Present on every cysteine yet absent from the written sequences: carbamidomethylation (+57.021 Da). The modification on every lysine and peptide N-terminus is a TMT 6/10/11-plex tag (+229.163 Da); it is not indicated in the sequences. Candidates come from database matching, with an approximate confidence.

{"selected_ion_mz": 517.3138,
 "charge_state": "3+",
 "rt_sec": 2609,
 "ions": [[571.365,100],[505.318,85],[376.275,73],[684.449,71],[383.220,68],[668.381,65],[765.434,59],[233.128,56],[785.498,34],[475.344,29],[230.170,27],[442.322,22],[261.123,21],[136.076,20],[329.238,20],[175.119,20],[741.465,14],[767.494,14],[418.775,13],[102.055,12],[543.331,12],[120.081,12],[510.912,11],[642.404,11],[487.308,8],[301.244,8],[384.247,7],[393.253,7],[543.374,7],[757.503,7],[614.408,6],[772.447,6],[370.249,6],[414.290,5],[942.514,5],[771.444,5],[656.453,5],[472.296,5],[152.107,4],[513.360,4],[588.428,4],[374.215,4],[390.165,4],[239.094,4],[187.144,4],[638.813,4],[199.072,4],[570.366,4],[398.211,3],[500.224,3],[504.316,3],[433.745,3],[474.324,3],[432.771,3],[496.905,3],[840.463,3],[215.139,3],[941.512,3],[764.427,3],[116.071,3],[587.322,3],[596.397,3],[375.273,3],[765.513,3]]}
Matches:
1) VLELTPYEK [secure, 99%]
Mods: only the fixed ones | Calculated mass: 1548.9169 Da | Error: +1.7 ppm | Cleavages seen: 8 of 8 | From protein: Dihydroorotase (pyrC, A0ABX6NHQ6) | Order not shown by the fragments: none
Peak labels:
ion	m/z
immonium E	102.055
immonium Y	136.076
internal LT-CO	187.144
internal LT	215.139
tag ion	230.170
internal PY-CO	233.128
internal PY	261.123
a1	301.244
b1	329.238
y4-H2O^2+	374.215
y1	376.275
y4^2+	383.220
internal PYE	390.165
y5^2+	433.745
b2	442.322
y2-H2O	487.308
y2	505.318
a3	543.374
b3	571.365
a4	656.453
y3	668.381
b4	684.449
a5	757.503
y4	765.434
b5-H2O	767.494
b5	785.498

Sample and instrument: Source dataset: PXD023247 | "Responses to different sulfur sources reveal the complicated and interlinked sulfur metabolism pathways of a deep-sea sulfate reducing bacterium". Species of origin: Oceanidesulfovibrio marinus. Experimental condition: run type: fraction series; strain: CS1; material: cells. Peptides were produced with trypsin as the protease. Tandem mass spectra were obtained on Q Exactive Plus by means of HCD fragmentation.